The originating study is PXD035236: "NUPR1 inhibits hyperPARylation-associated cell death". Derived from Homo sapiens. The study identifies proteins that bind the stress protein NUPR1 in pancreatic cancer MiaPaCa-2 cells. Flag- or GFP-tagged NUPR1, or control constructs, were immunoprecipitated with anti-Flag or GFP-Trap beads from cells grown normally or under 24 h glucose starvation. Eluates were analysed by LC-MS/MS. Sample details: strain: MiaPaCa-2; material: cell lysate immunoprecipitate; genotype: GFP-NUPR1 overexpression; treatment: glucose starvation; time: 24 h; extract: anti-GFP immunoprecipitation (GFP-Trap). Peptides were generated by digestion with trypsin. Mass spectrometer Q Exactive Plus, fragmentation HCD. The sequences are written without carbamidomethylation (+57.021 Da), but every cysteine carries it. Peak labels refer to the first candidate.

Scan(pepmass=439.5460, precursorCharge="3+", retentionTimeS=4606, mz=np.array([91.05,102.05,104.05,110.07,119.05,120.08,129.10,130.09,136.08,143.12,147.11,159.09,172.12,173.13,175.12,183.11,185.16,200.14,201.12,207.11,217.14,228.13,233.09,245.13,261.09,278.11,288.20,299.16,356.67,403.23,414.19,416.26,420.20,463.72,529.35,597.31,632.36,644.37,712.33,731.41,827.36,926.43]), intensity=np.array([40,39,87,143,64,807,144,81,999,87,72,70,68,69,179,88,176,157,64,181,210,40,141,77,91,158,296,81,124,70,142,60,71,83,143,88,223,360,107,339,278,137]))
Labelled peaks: 175.12 [y1 +R], 288.20 [y2 +L], 403.23 [y3 +D], 597.31 [y5 +GH], 299.16 [y5^2], 712.33 [y6 +D], 356.67 [y6^2], 827.36 [y7 +D], 414.19 [y7^2], 926.43 [y8 +V], 463.72 [y8^2], 278.11 [b2 +YN], 261.09 [b2-NH3], 200.14 [NL-CO internal], 228.13 [NL internal], 110.07 [Imm-H], 136.08 [Imm-Y]
Best candidate: YNLVDDGHDLR (99%)
Modified residues: none; Calculated monoisotopic mass: 1315.6157 Da; Backbone bonds with an ion: 8 of 10; Taxon: Homo sapiens; Order not shown by the fragments: Y1-N2, G7-H8
Apparently also in the isolation window: FSDIQIR, charge 2, m/z 439.74; its peaks: 416.26 [y3], 529.35 [y4], 644.37 [y5], 731.41 [y6]